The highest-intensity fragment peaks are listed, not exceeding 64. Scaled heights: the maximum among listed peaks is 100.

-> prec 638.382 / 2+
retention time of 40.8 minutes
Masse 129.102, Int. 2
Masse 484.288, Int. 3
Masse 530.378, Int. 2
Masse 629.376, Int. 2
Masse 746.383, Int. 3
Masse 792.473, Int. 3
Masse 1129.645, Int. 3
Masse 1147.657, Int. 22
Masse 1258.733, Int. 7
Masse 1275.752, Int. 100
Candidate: RVLDFDVKRK
Estimated probability: 90%
Modified residues: none
Formula: C57H98N18O15
Matched intensity: 80%
Bond coverage: 3 of 9
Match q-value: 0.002
Species: Homo sapiens
Order not fixed by the main ion series: R1-D4, F5-D6, V7-R9
Explained peaks:
| m/z | ion |
|---|---|
| 1275.752 | prec |
| 746.383 | b6 |
| 484.288 | b4 |
| 792.473 | y6 |
| 1129.645 | b9 |
| 530.378 | y4 |
| 129.102 | y1-H2O |
| 629.376 | prec-H2O++ |

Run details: Sample from Homo sapiens. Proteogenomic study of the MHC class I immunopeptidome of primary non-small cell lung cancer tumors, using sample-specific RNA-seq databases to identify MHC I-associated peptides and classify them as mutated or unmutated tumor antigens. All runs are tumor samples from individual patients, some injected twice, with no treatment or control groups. Enzyme field: none; sample not digested. Recorded on orbitrap.